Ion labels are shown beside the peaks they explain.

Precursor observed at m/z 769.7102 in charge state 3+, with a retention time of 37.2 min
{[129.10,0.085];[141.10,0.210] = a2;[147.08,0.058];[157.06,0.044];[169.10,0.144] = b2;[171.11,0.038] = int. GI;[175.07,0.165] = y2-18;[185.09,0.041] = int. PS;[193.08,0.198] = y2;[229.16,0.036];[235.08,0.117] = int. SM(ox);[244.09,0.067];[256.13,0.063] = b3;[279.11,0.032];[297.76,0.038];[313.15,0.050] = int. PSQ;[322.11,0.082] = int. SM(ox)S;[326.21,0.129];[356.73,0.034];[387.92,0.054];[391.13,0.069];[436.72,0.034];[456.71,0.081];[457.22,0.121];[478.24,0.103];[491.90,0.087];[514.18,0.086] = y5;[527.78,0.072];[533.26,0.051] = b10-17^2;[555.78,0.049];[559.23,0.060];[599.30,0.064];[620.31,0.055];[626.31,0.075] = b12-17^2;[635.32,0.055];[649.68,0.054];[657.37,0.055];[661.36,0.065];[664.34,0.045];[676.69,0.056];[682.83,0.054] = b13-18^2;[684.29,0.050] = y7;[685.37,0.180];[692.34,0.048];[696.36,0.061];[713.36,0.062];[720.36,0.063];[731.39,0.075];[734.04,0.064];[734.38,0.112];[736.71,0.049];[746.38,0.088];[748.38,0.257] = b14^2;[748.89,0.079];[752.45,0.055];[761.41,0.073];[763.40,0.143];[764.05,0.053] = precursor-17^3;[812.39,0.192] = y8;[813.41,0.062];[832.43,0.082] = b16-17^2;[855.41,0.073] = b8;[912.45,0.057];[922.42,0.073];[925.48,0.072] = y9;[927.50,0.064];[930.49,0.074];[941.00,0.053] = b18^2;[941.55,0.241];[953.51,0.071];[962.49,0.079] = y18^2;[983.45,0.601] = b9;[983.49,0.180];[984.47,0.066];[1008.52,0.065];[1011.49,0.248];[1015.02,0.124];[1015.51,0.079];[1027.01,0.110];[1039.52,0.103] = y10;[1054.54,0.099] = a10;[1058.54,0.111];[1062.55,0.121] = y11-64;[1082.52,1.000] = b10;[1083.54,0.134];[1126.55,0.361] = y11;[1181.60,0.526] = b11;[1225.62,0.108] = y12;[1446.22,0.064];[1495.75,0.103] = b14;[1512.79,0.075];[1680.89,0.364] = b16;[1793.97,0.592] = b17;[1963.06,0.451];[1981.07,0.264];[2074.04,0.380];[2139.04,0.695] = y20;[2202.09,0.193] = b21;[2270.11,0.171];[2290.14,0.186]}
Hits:
- APSQEDRAQVVSNLKGISM(ox)SSS | 0.99
Chemical formula: C93H159N29O37S | Error: -3.7 ppm | Matched intensity: 54% | Cleavages seen: 16 of 21 | Protein: Talin-1 (TLN1, Q9Y490) | Taxon: Homo sapiens | Observed mass: 2306.109 Da

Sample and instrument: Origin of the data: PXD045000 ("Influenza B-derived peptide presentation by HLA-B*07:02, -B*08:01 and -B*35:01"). Material from Homo sapiens was analysed. Sample details: strain: C1R.B*07:02; material: B-lymphoblastoid cells; genotype: transfected with HLA-B*07:02; treatment: uninfected; extract: HLA class I peptides immunopurified with W6/32 antibody; fraction: pool 6. Proteolytic digestion was not part of the sample preparation. The peptides were measured on Q Exactive.